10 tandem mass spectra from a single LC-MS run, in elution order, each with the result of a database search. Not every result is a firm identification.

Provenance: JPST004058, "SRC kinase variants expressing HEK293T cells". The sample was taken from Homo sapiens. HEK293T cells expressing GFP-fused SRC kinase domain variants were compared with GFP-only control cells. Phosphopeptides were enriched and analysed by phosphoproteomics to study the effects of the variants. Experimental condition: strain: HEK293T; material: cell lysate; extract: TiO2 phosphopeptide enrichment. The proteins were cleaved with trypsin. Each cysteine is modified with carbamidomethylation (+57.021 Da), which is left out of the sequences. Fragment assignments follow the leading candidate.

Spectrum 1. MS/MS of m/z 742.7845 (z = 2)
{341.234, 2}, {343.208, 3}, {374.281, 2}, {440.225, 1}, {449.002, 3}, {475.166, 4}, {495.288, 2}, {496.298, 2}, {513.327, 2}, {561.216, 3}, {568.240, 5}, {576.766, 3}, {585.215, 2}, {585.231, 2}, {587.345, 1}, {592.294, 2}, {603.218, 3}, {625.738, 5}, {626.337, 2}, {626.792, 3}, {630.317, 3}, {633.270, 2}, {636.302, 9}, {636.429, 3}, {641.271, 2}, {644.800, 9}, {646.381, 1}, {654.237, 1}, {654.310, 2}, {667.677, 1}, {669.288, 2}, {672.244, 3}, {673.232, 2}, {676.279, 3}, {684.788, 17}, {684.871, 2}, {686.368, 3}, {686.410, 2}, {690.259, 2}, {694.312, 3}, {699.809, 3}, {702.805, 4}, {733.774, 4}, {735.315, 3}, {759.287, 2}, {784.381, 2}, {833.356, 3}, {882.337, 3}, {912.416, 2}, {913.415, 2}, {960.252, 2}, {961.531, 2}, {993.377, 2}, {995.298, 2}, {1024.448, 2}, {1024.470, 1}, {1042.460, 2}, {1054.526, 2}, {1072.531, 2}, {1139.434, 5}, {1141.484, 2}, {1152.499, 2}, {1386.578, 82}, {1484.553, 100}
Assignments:
y3 374.28
b4 475.17
y9-H2O^2 561.22
b5-H2O 585.22
b5 603.22
y10-H2O^2 625.74
b6-H2O 672.24
b6-NH3 673.23
b6 690.26
parent-H2O^2 733.77
b7-H3PO4 759.29
y7 882.34
y8-H3PO4 912.42
y8-H3PO4 isotope 913.42
y8-NH3 993.38
y9 1139.43
parent 1484.55
Candidate: SEEEQSS(ph)SS(ph)VKK (35%) / SEEEQSSS(ph)S(ph)VKK (25%) / SEEEQSS(ph)S(ph)SVKK (20%) / none of these (20%)
Neutral mass: 1483.554 Da

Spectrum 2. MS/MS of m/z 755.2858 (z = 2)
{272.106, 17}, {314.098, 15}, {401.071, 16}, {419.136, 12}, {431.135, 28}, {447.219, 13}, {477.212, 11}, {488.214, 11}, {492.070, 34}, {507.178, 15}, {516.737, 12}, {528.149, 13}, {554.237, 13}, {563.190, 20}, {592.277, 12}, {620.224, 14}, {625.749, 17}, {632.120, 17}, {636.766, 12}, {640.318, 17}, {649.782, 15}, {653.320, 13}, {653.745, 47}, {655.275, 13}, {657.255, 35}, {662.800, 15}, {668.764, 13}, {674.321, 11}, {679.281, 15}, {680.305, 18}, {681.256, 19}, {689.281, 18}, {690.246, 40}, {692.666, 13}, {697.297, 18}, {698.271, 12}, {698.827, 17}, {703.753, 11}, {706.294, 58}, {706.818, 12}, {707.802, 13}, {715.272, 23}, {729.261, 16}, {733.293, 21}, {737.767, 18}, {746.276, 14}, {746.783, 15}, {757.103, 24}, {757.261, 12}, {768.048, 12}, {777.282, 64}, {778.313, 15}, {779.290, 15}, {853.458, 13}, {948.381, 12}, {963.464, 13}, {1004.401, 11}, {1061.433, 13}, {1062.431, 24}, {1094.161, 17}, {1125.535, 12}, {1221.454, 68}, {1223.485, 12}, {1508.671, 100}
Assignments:
b4-H2O 431.14
b6 563.19
y6-H3PO4 592.28
y6 690.25
y14^2 698.27
parent-H3PO4^2 706.29
b8-H2O 715.27
b8 733.29
parent-H2O^2 746.28
parent-NH3^2 746.78
y7 777.28
y11-H3PO4 963.46
y10 1004.40
y11 1061.43
y12 1221.45
Candidate: NSSCGGGISSSSS(ph)SR (30%) / NSSCGGGISSSS(ph)SSR (25%) / NSSCGGGISSSSSS(ph)R (25%) / NSSCGGGISSS(ph)SSSR (10%)
Neutral mass: 1508.557 Da

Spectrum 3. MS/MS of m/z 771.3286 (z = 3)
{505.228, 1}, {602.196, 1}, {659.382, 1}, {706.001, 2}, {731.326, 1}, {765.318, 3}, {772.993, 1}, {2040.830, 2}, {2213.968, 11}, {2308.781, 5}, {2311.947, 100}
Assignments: -
Candidate: not identified
Neutral mass: 2310.964 Da

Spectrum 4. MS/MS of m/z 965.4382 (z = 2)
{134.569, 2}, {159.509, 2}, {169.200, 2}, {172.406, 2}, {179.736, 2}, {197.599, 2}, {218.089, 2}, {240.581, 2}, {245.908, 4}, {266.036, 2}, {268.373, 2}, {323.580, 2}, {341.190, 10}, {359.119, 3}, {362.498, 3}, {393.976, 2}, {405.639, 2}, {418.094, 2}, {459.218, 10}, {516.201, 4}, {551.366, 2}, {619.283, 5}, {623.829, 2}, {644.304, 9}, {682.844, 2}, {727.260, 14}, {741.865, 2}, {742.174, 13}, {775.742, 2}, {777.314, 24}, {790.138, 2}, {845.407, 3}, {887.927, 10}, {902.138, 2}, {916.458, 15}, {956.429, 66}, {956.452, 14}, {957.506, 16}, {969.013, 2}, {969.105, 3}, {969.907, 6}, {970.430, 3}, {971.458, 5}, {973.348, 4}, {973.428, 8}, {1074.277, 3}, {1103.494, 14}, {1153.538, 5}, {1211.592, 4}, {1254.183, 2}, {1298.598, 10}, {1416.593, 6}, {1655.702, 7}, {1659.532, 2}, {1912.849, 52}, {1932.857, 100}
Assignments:
int(DEN) 359.12
y6 777.31
parent-H2O^2 956.43
y8 973.43
b10 1153.54
y12 1416.59
b14 1655.70
Candidate: LREDENAEPVGTTY(ph)QK (85%) / none of these (15%)
PTMs: phosphorylation on Y14
Error: +5.3 ppm
Cleavages seen: 4 of 15
Neutral mass: 1928.862 Da

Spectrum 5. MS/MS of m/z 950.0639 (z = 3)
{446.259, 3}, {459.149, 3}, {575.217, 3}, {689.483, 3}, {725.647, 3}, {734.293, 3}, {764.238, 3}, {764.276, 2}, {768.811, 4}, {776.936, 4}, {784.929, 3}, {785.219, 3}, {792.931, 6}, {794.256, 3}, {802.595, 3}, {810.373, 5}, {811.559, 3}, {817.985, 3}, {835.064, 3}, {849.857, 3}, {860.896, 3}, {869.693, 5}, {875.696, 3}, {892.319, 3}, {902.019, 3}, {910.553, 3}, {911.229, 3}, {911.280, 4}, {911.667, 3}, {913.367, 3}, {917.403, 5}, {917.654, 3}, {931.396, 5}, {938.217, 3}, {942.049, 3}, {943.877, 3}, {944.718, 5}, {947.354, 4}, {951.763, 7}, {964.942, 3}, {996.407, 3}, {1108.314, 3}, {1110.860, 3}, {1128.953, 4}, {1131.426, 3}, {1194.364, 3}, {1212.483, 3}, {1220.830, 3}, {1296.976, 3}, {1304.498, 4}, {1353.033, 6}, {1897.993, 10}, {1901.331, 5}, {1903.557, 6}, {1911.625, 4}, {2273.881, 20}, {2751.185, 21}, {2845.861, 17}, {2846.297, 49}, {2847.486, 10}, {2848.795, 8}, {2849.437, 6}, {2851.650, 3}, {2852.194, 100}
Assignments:
y4 446.26
parent-H3PO4^3 917.40
b19 2273.88
Candidate: IKWDEQTSNTKGDDDEES(ph)DEEAVK (30%) / IKWDEQTS(ph)NTKGDDDEESDEEAVK (10%) / IKWDEQTSNT(ph)KGDDDEESDEEAVK (10%) / IKWDEQT(ph)SNTKGDDDEESDEEAVK (5%) / none of these (45%)
Neutral mass: 2847.170 Da

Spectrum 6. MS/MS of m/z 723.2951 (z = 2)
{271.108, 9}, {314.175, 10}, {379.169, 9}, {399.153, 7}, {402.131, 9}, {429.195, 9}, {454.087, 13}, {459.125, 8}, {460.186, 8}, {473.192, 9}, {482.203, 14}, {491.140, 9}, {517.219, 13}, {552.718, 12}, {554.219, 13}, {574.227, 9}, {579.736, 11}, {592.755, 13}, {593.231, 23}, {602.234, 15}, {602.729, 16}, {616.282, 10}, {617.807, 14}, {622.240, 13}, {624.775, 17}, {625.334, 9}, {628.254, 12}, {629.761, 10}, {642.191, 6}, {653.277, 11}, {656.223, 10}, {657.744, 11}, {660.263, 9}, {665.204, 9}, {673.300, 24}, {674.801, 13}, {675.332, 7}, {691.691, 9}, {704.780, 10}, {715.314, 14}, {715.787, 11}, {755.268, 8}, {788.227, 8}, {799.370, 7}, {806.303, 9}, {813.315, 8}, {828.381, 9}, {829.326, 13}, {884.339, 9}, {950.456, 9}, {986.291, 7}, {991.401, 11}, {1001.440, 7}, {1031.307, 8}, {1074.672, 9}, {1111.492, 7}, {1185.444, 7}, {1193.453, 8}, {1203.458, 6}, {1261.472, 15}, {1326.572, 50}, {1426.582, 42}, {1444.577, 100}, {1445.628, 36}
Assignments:
b4 429.20
y3 517.22
y9-H2O^2 593.23
y9^2 602.23
y4 616.28
y10-H2O^2 657.74
y5 673.30
b6-H2O 755.27
y9-H2O 1185.44
y9 1203.46
Candidate: IEEGTY(ph)GVVY(ph)R (80%) / IEEGT(ph)YGVVY(ph)R (10%)
Neutral mass: 1444.576 Da

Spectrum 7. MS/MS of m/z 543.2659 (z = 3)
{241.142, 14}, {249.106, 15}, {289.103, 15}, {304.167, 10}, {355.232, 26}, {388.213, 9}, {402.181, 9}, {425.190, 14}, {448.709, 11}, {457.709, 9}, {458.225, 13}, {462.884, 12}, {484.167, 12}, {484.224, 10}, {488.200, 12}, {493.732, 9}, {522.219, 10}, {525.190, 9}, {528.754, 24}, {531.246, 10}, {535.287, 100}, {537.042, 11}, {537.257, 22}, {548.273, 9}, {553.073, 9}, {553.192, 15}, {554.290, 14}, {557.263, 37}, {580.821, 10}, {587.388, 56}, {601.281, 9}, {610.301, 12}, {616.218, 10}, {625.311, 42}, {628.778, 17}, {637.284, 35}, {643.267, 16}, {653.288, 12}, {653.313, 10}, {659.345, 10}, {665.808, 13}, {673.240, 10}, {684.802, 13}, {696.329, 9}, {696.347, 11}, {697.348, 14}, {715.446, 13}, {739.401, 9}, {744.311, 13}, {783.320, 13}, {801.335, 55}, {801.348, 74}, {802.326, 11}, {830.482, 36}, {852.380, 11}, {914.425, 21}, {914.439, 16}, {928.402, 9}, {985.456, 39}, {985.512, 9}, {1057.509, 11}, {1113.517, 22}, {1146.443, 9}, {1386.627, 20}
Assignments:
b3 355.23
int(LCGA) 402.18
y12^3 425.19
y8-H2O^2 448.71
y8^2 457.71
y13^3 462.88
y9-H2O^2 484.22
y4-H2O 488.20
y10^2 528.75
parent-H2O^3 537.26
y11^2 557.26
b6-H2O 625.31
y12^2 637.28
y5 643.27
y13-H2O^2 684.80
b7-H2O 696.35
b7-NH3 697.35
y6 744.31
y7-H2O 783.32
y7 801.34
y8 914.43
y9 985.46
b10 985.51
y11 1113.52
y13 1386.63
Candidate: QLLCGAAIGTHEDDK (99%)
PTMs: only the fixed ones
Error: +5.3 ppm
Cleavages seen: 9 of 14
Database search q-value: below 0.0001
Neutral mass: 1626.776 Da

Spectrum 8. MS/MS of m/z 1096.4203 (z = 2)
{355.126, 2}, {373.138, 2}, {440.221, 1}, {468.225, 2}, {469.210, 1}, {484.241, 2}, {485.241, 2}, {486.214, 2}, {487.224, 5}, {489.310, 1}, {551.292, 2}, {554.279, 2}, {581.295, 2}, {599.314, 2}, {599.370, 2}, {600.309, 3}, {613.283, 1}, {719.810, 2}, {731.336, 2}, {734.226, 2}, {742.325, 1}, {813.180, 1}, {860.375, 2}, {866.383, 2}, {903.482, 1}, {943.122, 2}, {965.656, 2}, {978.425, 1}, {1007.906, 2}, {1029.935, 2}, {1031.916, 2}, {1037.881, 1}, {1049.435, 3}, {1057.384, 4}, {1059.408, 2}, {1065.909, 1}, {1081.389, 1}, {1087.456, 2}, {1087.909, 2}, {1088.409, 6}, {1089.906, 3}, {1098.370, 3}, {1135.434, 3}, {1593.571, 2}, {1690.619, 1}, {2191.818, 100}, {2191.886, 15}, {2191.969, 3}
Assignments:
b3-H2O 355.13
b3 373.14
y4 484.24
b4 486.21
b5-H2O 581.30
b5 599.31
y5 613.28
b7 860.38
y8 1057.38
parent-NH3^2 1087.91
b9 1135.43
parent 2191.82
Candidate: EDQLLCTDCY(ph)SNEYSSK (60%) / EDQLLCTDCYS(ph)NEYSSK (30%)
Neutral mass: 2190.826 Da

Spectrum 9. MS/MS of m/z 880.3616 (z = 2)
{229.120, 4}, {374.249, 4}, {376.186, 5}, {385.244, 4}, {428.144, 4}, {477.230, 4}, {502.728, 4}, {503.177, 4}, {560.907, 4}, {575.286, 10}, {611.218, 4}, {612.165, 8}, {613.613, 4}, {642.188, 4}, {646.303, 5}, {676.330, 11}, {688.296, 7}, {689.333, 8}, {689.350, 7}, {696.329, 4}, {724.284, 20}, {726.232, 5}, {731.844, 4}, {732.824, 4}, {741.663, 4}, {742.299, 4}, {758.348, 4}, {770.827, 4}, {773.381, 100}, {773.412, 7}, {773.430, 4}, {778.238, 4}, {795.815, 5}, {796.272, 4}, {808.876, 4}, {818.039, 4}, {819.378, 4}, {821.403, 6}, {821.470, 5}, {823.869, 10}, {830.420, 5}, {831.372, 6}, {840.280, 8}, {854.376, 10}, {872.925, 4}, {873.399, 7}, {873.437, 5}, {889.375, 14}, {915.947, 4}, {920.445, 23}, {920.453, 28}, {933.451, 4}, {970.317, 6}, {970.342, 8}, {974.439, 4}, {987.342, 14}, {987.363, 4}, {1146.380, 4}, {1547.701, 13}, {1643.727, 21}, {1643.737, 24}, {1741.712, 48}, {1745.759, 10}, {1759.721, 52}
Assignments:
int(DLF) 376.19
y5 575.29
b5 612.17
y6 676.33
y12^2 696.33
b7-H3PO4 742.30
y7 773.38
parent-H3PO4^2 831.37
b7 840.28
b8-H3PO4 889.38
y8 920.45
b8-NH3 970.32
b8 987.34
y14-H3PO4 1547.70
parent 1759.72
Candidate: NS(ph)SQDDLFPTSDTPR (60%) / NSS(ph)QDDLFPTSDTPR (40%)
Neutral mass: 1758.709 Da

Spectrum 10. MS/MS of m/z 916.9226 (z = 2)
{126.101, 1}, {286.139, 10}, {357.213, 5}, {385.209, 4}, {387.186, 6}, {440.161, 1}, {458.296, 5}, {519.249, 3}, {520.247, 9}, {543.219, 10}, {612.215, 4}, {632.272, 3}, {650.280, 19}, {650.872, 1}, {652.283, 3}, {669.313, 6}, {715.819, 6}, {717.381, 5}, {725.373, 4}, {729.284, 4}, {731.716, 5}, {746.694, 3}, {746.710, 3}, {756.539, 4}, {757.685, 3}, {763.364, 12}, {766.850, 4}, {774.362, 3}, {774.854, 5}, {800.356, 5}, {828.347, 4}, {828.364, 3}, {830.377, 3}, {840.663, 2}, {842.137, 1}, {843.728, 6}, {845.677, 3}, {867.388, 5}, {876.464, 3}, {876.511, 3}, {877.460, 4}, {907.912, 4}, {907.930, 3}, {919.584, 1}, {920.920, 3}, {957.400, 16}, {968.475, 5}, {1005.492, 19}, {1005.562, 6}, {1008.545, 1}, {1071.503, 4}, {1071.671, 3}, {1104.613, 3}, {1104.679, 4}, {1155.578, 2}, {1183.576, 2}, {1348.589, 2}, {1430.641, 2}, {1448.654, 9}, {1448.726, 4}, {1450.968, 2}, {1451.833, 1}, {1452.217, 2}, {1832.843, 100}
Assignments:
b3 286.14
a4 357.21
b4 385.21
y4-NH3 387.19
y5 519.25
int(VTY(ph)V) 543.22
y6-H2O 632.27
y6 650.28
y12-H2O^2 715.82
b6 729.28
y7 763.36
y13^2 774.36
a7 800.36
b7 828.35
y14-NH3^2 830.38
y15^2 867.39
y8 876.46
parent-H2O^2 907.91
b8 957.40
y9 1005.49
a10 1155.58
b10 1183.58
y12-H2O 1430.64
y12 1448.65
parent 1832.84
Candidate: VGEVTY(ph)VELLMDAEGK (95%)
PTMs: phosphorylation on Y6
Error: -0.5 ppm
Cleavages seen: 9 of 15
Neutral mass: 1831.831 Da